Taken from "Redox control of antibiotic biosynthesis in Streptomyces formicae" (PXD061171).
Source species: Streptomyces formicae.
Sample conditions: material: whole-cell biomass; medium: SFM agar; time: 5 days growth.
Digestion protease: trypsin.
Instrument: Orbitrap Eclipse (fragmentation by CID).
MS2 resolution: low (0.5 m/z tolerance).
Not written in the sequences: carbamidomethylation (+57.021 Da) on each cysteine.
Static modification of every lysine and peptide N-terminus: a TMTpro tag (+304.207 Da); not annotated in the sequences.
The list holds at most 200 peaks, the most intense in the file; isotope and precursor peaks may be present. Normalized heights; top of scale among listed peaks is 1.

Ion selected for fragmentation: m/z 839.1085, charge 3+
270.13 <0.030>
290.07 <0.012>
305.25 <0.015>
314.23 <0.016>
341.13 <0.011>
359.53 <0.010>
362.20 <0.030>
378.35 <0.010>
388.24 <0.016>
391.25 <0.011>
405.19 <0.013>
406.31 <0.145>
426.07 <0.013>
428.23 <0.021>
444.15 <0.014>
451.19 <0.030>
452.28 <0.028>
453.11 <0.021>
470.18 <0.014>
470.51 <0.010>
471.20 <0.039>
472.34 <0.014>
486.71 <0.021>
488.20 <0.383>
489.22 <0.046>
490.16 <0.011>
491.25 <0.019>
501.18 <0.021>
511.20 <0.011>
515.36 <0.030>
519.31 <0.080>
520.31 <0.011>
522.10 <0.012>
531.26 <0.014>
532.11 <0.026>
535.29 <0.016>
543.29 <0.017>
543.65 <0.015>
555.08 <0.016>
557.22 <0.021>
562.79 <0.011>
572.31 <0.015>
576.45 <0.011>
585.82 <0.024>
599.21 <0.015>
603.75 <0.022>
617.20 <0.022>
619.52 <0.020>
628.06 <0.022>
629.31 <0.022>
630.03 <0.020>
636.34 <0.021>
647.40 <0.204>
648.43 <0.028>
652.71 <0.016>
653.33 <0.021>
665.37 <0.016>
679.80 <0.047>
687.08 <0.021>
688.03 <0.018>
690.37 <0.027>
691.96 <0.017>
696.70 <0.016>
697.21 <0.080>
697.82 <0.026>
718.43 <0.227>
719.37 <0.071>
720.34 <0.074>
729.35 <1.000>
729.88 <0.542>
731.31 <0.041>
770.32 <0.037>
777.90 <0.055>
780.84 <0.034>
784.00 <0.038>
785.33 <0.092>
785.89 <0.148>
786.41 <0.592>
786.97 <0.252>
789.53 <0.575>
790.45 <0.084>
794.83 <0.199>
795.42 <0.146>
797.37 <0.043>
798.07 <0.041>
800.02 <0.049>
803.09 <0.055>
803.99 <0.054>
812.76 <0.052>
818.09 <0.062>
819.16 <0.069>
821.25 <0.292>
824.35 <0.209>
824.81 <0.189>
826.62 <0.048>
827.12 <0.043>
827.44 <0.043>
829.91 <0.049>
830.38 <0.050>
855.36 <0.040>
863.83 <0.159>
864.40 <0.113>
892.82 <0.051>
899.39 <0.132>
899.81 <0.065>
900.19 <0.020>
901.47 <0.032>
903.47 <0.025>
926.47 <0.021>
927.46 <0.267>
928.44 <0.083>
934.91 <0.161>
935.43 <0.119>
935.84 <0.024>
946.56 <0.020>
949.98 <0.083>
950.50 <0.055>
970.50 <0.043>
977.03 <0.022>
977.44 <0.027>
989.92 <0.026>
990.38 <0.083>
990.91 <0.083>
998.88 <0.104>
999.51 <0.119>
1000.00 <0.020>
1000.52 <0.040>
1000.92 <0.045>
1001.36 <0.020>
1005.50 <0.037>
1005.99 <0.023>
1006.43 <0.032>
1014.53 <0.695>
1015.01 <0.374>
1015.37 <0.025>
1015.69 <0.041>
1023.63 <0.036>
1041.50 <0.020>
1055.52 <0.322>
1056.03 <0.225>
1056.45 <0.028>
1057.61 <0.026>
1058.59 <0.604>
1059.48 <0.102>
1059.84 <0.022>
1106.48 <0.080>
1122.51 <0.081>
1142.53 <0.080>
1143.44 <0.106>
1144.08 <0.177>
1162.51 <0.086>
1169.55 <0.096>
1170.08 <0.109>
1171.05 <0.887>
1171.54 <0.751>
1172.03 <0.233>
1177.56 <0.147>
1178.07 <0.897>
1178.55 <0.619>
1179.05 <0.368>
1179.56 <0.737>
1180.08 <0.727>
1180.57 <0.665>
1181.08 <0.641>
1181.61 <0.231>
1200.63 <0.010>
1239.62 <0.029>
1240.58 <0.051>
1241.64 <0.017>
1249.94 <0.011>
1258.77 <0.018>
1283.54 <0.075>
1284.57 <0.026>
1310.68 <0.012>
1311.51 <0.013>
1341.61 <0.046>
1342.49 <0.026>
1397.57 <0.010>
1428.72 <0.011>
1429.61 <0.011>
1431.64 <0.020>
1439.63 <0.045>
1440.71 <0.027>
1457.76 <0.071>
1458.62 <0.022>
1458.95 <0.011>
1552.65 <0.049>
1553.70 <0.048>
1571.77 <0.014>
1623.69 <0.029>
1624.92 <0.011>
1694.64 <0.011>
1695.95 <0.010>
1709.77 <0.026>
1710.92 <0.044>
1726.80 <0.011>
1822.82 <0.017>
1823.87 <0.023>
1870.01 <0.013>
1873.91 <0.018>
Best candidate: TIQAAPGDVTSSRPVNEPTDR
Reliability: 99%
Runners-up: n/a
Theoretical neutral mass: 2514.2999 Da
Mass error: +1.5 ppm
Matched intensity: 35%
Cleavages seen: 15 of 20
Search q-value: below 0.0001
Taxon: Streptomyces formicae
Measured neutral mass: 2514.304 Da
Order not fixed by the main ion series: P6-G7, T10-S11, S12-R13, P18-D20
Marked peaks:
- y13++, 729.35
- b20++, 1171.05
- b17++, 1014.53
- b8, 1058.59
- b5, 789.53
- y4, 488.20
- y20++, 1055.52
- y8, 927.46
- y14++, 786.97
- b4, 718.43
- b3, 647.40
- b13++, 794.83
- y18++, 934.91
- y16++, 863.83
- b13-H2O++, 785.89
- b1, 406.31
- y17++, 899.39
- y19++, 998.88
- b8 13C, 1059.48
- b5 13C, 790.45
- y8 13C, 928.44
- b16++, 949.98
- b2, 519.31
- b4 13C, 719.37
- y13, 1457.76
- y7, 830.38
- y12++, 679.80
- y4 13C, 489.22
- y6, 731.31
- y4-NH3, 471.20
- y11-H2O, 1239.62
- b3 13C, 648.43
- y10++, 585.82
- y13 13C, 1458.62
- y4-NH3 13C, 472.34
- b2 13C, 520.31